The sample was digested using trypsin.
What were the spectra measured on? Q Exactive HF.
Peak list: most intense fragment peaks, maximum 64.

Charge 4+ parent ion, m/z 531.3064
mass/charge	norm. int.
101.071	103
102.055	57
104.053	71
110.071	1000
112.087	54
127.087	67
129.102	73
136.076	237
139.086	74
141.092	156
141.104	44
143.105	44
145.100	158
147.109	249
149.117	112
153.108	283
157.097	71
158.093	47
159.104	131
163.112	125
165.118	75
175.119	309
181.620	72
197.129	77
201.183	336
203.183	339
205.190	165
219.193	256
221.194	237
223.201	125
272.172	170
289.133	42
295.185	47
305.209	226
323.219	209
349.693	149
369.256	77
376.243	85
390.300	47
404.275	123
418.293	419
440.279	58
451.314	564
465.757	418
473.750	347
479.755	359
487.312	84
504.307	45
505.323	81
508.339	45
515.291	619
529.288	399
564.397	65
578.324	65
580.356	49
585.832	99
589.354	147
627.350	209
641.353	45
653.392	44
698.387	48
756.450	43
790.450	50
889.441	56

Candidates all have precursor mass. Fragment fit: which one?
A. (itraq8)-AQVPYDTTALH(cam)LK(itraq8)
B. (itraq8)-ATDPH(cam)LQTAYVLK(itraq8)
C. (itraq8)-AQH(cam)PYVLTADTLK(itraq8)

(itraq8)-AQH(cam)PYVLTADTLK(itraq8), choice C.

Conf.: 0.90
Marked peaks: imm. Q = 101.071, imm. H = 110.071, imm. Y = 136.076, tag ion = 305.209, b3++ = 349.693, b1 = 376.243, y1 = 451.314, b5++ = 479.755, b2 = 504.307, b6++ = 529.288, y2 = 564.397, b7++ = 585.832, b8-H2O++ = 627.350, b3 = 698.387